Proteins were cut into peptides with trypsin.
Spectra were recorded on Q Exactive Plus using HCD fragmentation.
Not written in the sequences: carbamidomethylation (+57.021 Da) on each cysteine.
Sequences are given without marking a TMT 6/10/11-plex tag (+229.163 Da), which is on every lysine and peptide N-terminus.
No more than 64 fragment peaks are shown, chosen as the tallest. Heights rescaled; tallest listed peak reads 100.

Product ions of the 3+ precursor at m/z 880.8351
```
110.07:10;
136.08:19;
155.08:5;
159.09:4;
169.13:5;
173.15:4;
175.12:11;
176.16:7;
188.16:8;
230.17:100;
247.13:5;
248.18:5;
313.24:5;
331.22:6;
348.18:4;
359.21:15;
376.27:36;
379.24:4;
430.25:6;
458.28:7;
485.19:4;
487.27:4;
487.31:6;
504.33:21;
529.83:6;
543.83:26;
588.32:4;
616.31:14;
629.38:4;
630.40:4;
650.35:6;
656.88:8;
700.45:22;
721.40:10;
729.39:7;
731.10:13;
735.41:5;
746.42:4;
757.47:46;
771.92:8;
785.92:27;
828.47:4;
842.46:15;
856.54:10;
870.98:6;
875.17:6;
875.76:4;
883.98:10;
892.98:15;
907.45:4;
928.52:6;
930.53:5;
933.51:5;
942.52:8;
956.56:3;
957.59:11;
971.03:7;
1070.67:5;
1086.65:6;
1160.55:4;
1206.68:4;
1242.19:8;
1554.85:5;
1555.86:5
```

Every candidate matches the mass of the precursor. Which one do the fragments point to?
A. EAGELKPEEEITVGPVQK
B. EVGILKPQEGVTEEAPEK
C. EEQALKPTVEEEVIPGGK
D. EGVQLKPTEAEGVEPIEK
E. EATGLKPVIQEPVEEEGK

The peptide is EAGELKPEEEITVGPVQK (A). Compare the matched b and y ions: 24 for A, 3 for B, 5 for C, 2 for D and 5 for E.

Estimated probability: 99%
What each peak is: GP internal at 155.08 | cleaved tag at 230.17 | a1+ at 331.22 | b1+ at 359.21 | y1+ at 376.27 | y5++ at 379.24 | b2+ at 430.25 | PEEE internal at 485.19 | b3+ at 487.27 | y2-NH3+ at 487.31 | y2+ at 504.33 | b6++ at 543.83 | a4+ at 588.32 | b4+ at 616.31 | b8++ at 656.88 | y4+ at 700.45 | b9++ at 721.40 | b5+ at 729.39 | y5+ at 757.47 | b10++ at 785.92 | b11++ at 842.46 | y6+ at 856.54 | p-NH3+++ at 875.17 | b12-H2O++ at 883.98 | b12++ at 892.98 | b13-H2O++ at 933.51 | b13++ at 942.52 | y13++ at 956.56 | y7+ at 957.59 | b14++ at 971.03 | y8+ at 1070.67 | b6+ at 1086.65 | y12+ at 1554.85 | y12+ 13C at 1555.86